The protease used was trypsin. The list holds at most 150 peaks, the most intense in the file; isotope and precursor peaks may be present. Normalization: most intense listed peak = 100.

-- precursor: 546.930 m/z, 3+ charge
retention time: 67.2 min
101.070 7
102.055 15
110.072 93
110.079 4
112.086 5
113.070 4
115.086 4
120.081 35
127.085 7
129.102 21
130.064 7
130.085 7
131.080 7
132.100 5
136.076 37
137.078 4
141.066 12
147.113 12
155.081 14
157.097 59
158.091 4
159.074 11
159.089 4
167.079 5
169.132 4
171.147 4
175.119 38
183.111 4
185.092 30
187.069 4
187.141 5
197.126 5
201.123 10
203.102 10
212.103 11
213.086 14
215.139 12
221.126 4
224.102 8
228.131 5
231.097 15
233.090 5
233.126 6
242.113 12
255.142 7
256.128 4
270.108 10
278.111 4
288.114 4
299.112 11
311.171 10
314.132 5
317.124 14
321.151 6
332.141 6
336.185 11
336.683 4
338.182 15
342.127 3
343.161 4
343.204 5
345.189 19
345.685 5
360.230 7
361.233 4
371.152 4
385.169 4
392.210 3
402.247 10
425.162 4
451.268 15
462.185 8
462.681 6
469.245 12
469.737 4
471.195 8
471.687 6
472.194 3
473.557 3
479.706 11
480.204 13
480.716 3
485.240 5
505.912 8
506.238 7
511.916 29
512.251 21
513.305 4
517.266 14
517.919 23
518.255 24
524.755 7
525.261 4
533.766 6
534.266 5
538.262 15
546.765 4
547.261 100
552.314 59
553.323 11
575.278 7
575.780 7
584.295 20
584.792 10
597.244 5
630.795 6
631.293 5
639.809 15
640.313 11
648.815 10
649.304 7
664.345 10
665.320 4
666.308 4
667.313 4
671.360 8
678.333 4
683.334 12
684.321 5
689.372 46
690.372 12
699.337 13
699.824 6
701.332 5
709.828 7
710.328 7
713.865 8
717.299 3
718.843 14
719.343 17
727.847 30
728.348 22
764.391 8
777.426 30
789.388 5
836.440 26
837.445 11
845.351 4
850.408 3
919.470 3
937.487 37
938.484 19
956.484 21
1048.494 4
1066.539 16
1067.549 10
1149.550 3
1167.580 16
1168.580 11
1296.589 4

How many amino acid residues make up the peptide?
14 residues in total.

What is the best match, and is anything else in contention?
SPGTETETFHTIYR - secure, 99%

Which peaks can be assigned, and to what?
102.055: Imm-E; 110.072: Imm-H; 112.086: Imm-R-NH3; 120.081: Imm-F; 127.085: internal PG-CO; 131.080: internal GT-CO; 136.076: Imm-Y; 137.078: Imm-Y M+1; 141.066: internal GT-H2O; 155.081: internal PG; 157.097: a2; 158.091: y1-NH3; 159.074: internal GT; 167.079: b2-H2O; 175.119: y1; 185.092: b2; 203.102: internal TE-CO; 213.086: internal TE-H2O; 215.139: internal TI; 224.102: b3-H2O; 231.097: internal TE; 242.113: b3; 256.128: internal PGT; 321.151: y2-NH3; 336.185: y5-H2O++; 336.683: y5-H2O++ M+1; 338.182: y2; 343.161: b4; 345.189: y5++; 385.169: internal PGTE; 451.268: y3; 469.245: y7++; 517.919: y13+++; 518.255: y13+++ M+1; 533.766: y8++; 534.266: y8++ M+1; 552.314: y4; 553.323: y4 M+1; 584.295: y9++; 584.792: y9++ M+1; 639.809: y10-H2O++; 640.313: y10-H2O++ M+1; 648.815: y10++; 671.360: y5-H2O; 689.372: y5; 690.372: y5 M+1; 699.337: y11++; 718.843: y12-H2O++; 719.343: y12-NH3++; 727.847: y12++; 728.348: y12++ M+1; 836.440: y6; 837.445: y6 M+1; 919.470: y7-H2O; 937.487: y7; 938.484: y7 M+1; 1066.539: y8; 1067.549: y8 M+1; 1167.580: y9; 1168.580: y9 M+1